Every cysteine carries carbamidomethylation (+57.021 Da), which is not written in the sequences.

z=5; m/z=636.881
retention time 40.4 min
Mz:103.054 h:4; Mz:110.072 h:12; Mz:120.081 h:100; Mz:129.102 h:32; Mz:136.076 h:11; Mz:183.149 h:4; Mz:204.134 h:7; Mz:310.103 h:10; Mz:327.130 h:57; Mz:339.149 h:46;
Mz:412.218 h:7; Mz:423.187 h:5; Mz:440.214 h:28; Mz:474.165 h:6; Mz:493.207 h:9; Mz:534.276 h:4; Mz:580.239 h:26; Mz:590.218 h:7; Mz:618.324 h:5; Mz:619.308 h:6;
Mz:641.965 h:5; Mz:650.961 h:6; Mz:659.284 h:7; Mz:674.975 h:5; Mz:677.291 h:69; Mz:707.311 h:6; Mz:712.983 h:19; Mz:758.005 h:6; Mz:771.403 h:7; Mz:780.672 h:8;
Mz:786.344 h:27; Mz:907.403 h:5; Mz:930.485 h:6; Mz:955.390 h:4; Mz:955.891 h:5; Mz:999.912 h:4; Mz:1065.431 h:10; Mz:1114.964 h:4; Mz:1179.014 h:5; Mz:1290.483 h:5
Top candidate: KVMWNTAVHSEFMHDHADYGFPSCEGK [strong]
Formula: C140H198N38O42S3; Calculated mass: 3179.3688 Da; Share of listed intensity explained: 66%; Cleavages seen: 10 of 26; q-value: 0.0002; Protein: Glutathione reductase, mitochondrial (GSR, P00390); Observed mass: 3179.369 Da; Stretches of unproven order: K1-V8, S10-D15, A17-D18, Y19-G20, C24-E25, G26-K27
Annotated peaks: immonium H at 110.072 | immonium F at 120.081 | y1-H2O at 129.102 | immonium Y at 136.076 | y2 at 204.134 | y6^2 at 339.149 | PSCE internal at 474.165 | y4 at 493.207 | b9^2 at 534.276 | y5 at 580.239 | b16^3 at 650.961 | y6-H2O at 659.284 | y6 at 677.291 | b18^3 at 712.983 | b20^3 at 786.344 | b15^2 at 907.403 | b8 at 930.485 | b20^2 at 1179.014

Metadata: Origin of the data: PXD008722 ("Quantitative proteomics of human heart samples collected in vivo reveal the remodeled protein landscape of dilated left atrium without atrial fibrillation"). The sample comes from Homo sapiens. Experimental condition: material: right atrium biopsy; clinical group: mitral valve regurgitation; fraction: 10. Digestion of the proteins employed trypsin. Run on Q Exactive, fragmented with HCD.